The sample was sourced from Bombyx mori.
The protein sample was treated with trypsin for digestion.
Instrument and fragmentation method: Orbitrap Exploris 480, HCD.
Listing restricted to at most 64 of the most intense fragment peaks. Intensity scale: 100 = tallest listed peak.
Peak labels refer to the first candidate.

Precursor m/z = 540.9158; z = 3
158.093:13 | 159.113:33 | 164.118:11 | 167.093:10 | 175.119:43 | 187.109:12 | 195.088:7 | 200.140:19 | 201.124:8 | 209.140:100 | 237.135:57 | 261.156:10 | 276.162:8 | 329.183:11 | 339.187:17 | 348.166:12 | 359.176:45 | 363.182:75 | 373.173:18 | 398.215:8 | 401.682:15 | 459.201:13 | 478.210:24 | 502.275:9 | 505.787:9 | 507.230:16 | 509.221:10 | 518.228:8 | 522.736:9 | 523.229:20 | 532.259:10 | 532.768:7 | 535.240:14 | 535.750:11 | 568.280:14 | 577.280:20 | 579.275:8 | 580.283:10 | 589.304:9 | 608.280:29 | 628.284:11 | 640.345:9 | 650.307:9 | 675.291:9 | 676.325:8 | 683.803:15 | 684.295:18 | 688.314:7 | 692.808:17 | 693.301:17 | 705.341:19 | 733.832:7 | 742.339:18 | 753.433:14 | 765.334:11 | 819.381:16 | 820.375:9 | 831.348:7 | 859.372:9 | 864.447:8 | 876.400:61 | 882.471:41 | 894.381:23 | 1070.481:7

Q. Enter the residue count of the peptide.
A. 15 residues long.

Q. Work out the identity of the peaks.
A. 175.119 (y_1), 363.182 (y_3), 478.210 (y_4), 577.280 (y_5), 705.341 (y_6), 819.381 (y_7), 876.400 (y_8), 507.230 (y_9^2), 1070.481 (y_10), 535.750 (y_10^2), 628.284 (y_12^2), 692.808 (y_13^2), 742.339 (y_14^2), 237.135 (b_2), 608.280 (b_6), 373.173 (b_7^2), 401.682 (b_8^2), 522.736 (b_10^2), 158.093 (y_1-NH3), 688.314 (y_6-NH3), 859.372 (y_8-NH3), 683.803 (y_13-H2O^2), 684.295 (y_13-NH3^2), 733.832 (y_14-NH3^2), 348.166 (b_3-H2O), 209.140 (a_2), 580.283 (a_6), 535.240 (p-NH3^3), 167.093 (internal-GH-CO), 195.088 (internal-GH)

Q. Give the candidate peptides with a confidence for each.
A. HVEGQGHGNQVN[+0.9840]GMR
Chance of being right: 0.99
Could also be: nothing close

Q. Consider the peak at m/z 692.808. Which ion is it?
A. The peak at m/z 692.808 belongs to y_13^2, i.e. the last 13 residues (EGQGHGNQVNGMR), charge 2+.

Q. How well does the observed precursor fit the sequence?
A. Theoretical m/z = 540.9147, thus error = +2.0 ppm.

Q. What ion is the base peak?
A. Ion a_2 is the peak at m/z 209.140: the first 2 residues (HV), charge 1+, minus CO.

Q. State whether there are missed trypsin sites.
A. There are none.